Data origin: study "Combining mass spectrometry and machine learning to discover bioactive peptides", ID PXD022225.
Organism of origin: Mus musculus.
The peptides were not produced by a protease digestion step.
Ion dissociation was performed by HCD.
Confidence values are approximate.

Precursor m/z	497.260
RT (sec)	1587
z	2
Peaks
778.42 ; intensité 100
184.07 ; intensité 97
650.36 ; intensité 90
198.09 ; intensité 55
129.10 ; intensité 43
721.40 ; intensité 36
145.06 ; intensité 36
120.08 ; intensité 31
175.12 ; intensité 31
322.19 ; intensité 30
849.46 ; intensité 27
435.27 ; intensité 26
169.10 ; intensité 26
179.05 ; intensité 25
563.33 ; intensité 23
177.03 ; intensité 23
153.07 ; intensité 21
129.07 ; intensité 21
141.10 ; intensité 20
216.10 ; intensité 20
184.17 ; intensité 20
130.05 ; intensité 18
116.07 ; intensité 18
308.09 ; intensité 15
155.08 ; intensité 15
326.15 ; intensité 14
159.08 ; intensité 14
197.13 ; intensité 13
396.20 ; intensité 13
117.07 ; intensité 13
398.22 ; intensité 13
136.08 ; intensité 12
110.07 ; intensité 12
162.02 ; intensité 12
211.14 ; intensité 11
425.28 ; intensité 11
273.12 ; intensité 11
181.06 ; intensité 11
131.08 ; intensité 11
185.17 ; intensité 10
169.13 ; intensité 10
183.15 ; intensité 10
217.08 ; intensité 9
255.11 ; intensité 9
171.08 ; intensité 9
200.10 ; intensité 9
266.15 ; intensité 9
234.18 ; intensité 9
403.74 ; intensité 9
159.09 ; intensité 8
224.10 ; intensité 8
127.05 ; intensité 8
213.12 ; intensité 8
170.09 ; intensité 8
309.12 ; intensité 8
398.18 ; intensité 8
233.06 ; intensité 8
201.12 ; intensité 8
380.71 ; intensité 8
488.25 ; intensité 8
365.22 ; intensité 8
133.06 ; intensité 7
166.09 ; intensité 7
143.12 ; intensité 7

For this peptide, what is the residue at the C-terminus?
R, arginine.

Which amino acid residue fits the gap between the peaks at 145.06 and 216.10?
Observed 71.04, residue mass 71.04, matched to alanine (A).

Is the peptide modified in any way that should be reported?
Negative.

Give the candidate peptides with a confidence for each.
GSAGASQLFR - 0.99

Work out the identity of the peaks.
778.42 y_7, 650.36 y_5, 198.09 b_3-18, 721.40 y_6, 145.06 b_2, 120.08 F immonium, 175.12 y_1, 322.19 y_2, 849.46 y_8, 435.27 y_3, 563.33 y_4, 129.07 internal AG, 216.10 b_3, 326.15 b_5-18, 159.08 internal SA, 117.07 a_2, 273.12 b_4, 131.08 internal SA-28, 255.11 b_4-18, 200.10 internal AGA, 127.05 b_2-18, 380.71 y_7-18^2, 488.25 p-18^2